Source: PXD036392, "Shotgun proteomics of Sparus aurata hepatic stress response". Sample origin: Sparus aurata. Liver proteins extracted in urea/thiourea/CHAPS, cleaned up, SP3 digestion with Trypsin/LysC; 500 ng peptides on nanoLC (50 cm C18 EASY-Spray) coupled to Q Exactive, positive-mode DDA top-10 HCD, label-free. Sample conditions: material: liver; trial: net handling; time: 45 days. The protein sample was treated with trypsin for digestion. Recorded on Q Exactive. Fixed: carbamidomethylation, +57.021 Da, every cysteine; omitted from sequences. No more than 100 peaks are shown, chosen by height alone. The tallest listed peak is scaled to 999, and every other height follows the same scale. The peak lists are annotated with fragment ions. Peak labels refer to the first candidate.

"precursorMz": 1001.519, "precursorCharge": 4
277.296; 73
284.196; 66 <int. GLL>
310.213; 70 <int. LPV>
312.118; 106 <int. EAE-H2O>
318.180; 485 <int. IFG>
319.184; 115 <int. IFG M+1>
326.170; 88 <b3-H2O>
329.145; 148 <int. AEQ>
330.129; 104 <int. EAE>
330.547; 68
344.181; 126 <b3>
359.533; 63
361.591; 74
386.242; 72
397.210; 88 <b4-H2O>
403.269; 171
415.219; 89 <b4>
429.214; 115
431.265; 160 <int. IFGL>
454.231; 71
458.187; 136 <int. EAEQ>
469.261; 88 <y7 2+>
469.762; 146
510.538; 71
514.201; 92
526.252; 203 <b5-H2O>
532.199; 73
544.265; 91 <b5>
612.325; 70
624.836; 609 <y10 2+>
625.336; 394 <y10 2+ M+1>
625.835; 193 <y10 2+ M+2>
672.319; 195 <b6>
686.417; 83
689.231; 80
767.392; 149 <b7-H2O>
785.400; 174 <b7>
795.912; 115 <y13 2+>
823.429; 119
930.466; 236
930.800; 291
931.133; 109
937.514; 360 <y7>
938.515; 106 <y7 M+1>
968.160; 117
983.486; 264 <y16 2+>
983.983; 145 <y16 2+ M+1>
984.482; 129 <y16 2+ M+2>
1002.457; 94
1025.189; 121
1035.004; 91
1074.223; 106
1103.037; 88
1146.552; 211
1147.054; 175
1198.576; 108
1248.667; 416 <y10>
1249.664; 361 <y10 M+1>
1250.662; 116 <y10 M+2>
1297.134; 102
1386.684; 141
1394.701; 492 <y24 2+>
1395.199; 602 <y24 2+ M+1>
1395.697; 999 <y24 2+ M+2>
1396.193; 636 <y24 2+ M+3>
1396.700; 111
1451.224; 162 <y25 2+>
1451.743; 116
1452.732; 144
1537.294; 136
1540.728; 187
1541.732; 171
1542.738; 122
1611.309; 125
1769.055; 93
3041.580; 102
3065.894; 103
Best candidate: TLEAEQIFGLLPVSTLSHTPYDVQDPVDCLHVRPR
Chance of being right: 0.90
Modified residues: only the fixed ones
Molecular formula: C178H280N48O55S
Cleavages seen: 11 of 34
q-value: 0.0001
Protein match: Alpha-2-macroglobulin bait region domain-containing protein (LOC115568978, A0A671UBV1)
Residues: 613-647
Species: Sparus aurata
Observed mass: 4002.047 Da
Residues whose order the peaks leave open: T1-E3, F8-L10, P12-T19, P20-D22, V23-D25, P26-D28, C29-R35